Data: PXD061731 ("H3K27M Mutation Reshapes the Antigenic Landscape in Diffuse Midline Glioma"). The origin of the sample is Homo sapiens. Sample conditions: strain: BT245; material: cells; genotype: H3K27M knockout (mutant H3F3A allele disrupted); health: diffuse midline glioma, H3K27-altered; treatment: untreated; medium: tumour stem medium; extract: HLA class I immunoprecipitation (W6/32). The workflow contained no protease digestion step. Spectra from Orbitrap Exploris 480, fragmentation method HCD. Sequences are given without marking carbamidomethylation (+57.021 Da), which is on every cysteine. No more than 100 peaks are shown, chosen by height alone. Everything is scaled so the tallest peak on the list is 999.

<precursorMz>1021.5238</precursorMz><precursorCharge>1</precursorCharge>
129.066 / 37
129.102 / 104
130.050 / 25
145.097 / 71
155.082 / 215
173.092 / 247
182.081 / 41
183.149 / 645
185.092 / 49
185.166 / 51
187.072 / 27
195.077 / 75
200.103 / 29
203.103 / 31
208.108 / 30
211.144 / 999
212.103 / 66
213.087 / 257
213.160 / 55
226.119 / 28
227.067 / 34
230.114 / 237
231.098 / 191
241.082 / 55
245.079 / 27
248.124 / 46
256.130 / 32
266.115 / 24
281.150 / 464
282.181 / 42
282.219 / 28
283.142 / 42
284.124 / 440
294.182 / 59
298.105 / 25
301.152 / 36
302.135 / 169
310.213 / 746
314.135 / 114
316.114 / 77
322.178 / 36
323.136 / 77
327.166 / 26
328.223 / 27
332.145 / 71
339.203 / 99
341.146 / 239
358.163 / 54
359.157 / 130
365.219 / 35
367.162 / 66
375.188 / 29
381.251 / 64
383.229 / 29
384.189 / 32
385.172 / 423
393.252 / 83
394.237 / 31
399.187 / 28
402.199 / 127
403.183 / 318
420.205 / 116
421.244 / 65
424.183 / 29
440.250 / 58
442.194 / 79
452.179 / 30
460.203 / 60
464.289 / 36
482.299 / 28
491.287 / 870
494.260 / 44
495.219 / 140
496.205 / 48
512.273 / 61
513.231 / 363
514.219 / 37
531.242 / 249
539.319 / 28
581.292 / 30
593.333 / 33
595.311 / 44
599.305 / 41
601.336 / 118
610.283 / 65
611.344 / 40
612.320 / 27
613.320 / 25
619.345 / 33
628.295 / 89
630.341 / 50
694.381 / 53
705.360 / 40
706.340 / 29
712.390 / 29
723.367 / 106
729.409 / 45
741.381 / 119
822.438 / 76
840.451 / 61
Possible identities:
1) ATETQPIVY (confident)
PTMs: none; Elemental formula: C46H72N10O16; Theoretical neutral mass: 1020.5128 Da; Explained intensity: 47%; Cleavages seen: 7 of 8; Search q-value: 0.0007; Source protein: Clathrin heavy chain 1 (CLTC, Q00610); Organism: Homo sapiens; Order taken from the database: A1-T2
Assignments:
182.08: y1 +Y
281.15: y2 +V
394.24: y3 +I
491.29: y4 +P
619.35: y5 +Q
173.09: b2 +AT
302.14: b3 +E
403.18: b4 +T
531.24: b5 +Q
628.30: b6 +P
741.38: b7 +I
840.45: b8 +V
385.17: b4-H2O
513.23: b5-H2O
514.22: b5-NH3
610.28: b6-H2O
723.37: b7-H2O
822.44: b8-H2O
145.10: a2
375.19: a4
310.21: int(PIV)
314.14: int(TET-H2O)
327.17: int(TQP)
332.15: int(TET)
339.20: int(QPI)
341.15: int(ETQ-H2O)
359.16: int(ETQ)
440.25: int(TQPI)
460.20: int(TETQ)